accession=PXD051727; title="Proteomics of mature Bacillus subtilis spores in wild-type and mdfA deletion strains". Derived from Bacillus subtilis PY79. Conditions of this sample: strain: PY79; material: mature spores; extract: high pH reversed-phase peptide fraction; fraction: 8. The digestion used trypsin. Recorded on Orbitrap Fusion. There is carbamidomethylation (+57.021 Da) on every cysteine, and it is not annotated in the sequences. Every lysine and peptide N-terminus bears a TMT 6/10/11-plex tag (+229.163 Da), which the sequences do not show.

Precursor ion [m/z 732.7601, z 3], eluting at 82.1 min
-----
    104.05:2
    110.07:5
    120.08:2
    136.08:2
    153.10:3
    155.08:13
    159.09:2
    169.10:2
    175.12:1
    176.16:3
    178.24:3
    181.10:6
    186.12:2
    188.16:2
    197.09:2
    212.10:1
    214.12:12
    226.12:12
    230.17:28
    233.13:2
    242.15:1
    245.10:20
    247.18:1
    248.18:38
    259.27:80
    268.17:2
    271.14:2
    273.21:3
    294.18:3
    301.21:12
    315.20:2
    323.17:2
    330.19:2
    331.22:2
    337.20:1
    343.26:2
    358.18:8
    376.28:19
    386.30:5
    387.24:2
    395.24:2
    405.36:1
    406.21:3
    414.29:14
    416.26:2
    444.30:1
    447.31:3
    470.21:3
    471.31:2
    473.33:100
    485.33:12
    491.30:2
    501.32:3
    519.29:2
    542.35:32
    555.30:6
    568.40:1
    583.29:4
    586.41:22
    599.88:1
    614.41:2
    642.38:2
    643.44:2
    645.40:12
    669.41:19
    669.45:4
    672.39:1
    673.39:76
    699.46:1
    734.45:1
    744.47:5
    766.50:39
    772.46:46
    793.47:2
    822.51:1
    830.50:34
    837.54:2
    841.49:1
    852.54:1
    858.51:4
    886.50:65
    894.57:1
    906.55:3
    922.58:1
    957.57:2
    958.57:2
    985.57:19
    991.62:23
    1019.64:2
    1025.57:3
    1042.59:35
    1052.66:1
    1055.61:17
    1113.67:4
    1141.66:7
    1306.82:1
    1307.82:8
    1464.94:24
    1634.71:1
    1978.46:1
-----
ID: AIAGMVNVGVPGAPM(ox)LPK
Confidence: 99%
Could also be: none found
Mods: oxidation on M15 | Calculated monoisotopic mass: 2195.2576 Da | Precursor mass error: +0.4 ppm | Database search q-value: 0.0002 | Organism: Bacillus subtilis | Observed mass: 2195.258 Da
Fragment ions: 473.33 y2; 673.39 b5; 886.50 b7; 772.46 b6; 766.50 y5-CH4SO; 1042.59 b9; 830.50 y5; 542.35 b4; 230.17 whole tag; 991.62 y8-CH4SO; 586.41 y3; 245.10 int(PM(ox)); 985.57 b8; 376.28 y1; 1055.61 y8; 414.29 b2; 155.08 int(PG); 226.12 int(PGA); 301.21 b1; 485.33 b3; 645.40 a5; 214.12 int(VN); 358.18 int(PM(ox)L); 1141.66 b10; 744.47 a6; 386.30 a2; 858.51 a7; 583.29 int(PGAPM(ox)L); 1113.67 a10; 669.45 y4-CH4SO; 273.21 a1; 1025.57 b9-NH3; 470.21 int(PGAPM(ox)); 271.14 int(NVG); 104.05 imm(M); 186.12 int(VN-CO); 958.57 y7; 957.57 a8; 323.17 int(PGAP); 169.10 int(AP); 242.15 int(IAG); 568.40 y3-H2O; 894.57 y7-CH4SO